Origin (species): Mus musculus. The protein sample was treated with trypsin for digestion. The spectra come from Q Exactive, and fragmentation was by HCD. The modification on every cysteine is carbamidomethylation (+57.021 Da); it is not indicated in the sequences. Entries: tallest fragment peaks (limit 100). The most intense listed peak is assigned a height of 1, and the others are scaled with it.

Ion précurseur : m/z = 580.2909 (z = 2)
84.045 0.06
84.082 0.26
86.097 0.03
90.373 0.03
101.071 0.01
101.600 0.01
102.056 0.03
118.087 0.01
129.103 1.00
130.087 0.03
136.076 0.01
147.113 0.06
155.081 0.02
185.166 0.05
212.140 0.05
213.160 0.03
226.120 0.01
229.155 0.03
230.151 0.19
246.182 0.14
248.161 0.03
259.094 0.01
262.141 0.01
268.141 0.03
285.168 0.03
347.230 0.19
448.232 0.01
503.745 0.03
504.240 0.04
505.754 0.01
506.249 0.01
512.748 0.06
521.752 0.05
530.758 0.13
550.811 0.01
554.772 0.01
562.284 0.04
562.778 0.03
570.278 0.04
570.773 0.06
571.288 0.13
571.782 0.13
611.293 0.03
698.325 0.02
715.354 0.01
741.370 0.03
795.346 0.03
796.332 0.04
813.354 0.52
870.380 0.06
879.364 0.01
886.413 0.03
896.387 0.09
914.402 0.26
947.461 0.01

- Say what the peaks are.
  118.087: y1+ | 246.182: y2+ | 347.230: y3+ | 285.168: b2+ | 448.232: b3+ | 611.293: b4+ | 698.325: b5+ | 813.354: b6+ | 914.402: b7+ | 521.752: b8++ | 229.155: y2-NH3+ | 268.141: b2-NH3+ | 795.346: b6-H2O+ | 796.332: b6-NH3+ | 896.387: b7-H2O+ | 512.748: b8-H2O++ | 101.071: a1+ | 886.413: a7+ | 571.288: precursor-H2O++ | 571.782: precursor-NH3++ | 212.140: int TK-H2O | 230.151: int TK | 84.045: Q-NH3 immonium | 84.082: K-NH3 immonium | 136.076: Y immonium

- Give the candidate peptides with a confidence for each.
  QRYYSDTKV 0.99

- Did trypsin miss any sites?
  2 missed: after R2 and K8.

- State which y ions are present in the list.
  y1, y2 and y3.